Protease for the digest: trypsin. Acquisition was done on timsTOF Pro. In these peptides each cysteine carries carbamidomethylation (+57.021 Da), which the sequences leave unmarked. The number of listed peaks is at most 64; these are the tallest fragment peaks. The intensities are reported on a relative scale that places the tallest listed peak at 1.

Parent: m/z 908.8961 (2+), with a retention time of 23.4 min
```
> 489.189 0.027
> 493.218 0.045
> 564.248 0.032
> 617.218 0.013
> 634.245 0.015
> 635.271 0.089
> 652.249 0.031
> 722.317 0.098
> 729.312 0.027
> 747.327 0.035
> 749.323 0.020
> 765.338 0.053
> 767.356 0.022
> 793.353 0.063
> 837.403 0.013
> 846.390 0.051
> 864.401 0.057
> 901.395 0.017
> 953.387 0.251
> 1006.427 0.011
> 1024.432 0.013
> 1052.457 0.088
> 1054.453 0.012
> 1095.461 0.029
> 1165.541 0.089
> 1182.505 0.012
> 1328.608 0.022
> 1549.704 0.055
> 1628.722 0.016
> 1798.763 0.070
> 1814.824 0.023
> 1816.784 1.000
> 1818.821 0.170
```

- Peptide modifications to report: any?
  No, none to report.

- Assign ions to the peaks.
  493.218 y4; 564.248 y5; 722.317 y7; 793.353 y8; 953.387 y9; 1052.457 y10; 1165.541 y11; 1328.608 y12; 1628.722 y15; 489.189 b5; 652.249 b6; 765.338 b7; 864.401 b8; 1024.432 b9; 1095.461 b10; 1182.505 b11; 634.245 b6-H2O; 747.327 b7-H2O; 846.390 b8-H2O; 1006.427 b9-H2O; 1816.784 p

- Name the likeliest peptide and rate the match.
  TSANDYLVCASAAGTCR 99%

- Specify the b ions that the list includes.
  b5, b6, b7, b8, b9, b10 and b11.

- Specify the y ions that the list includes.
  y4, y5, y7, y8, y9, y10, y11, y12 and y15.

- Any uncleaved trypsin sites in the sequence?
  None present.